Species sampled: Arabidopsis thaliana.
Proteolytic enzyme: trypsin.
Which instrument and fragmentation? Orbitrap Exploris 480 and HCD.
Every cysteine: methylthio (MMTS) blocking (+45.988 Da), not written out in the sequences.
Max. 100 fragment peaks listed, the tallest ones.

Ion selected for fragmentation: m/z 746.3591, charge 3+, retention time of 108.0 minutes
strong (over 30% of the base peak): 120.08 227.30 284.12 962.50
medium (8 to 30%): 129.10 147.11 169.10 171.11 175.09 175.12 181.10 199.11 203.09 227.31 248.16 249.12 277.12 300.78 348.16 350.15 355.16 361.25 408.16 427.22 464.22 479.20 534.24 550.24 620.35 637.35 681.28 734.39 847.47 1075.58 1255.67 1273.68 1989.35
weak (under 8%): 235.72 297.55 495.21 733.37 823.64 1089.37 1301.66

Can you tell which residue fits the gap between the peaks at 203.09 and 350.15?
The match is phenylalanine (F): gap 147.06, residue mass 147.07.

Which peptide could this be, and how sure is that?
MAFEMAPADPTLDLNMQLTK - 99%

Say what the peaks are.
| m/z | ion |
|---|---|
| 120.08 | Imm-F |
| 129.10 | y_1-H2O |
| 147.11 | y_1 |
| 169.10 | internal-AP |
| 171.11 | internal-PT-CO |
| 175.09 | a_2 |
| 181.10 | internal-PT-H2O |
| 199.11 | internal-PT |
| 203.09 | b_2 |
| 248.16 | y_2 |
| 249.12 | internal-FE-CO |
| 277.12 | internal-FE |
| 284.12 | internal-PAD |
| 348.16 | internal-AFE |
| 350.15 | b_3 |
| 355.16 | internal-APAD |
| 361.25 | y_3 |
| 408.16 | internal-FEM |
| 427.22 | internal-DPTL |
| 479.20 | b_4 |
| 620.35 | y_5 |
| 637.35 | y_11++ |
| 681.28 | b_6 |
| 734.39 | y_6 |
| 847.47 | y_7 |
| 962.50 | y_8 |
| 1075.58 | y_9 |
| 1255.67 | y_11-H2O |
| 1273.68 | y_11 |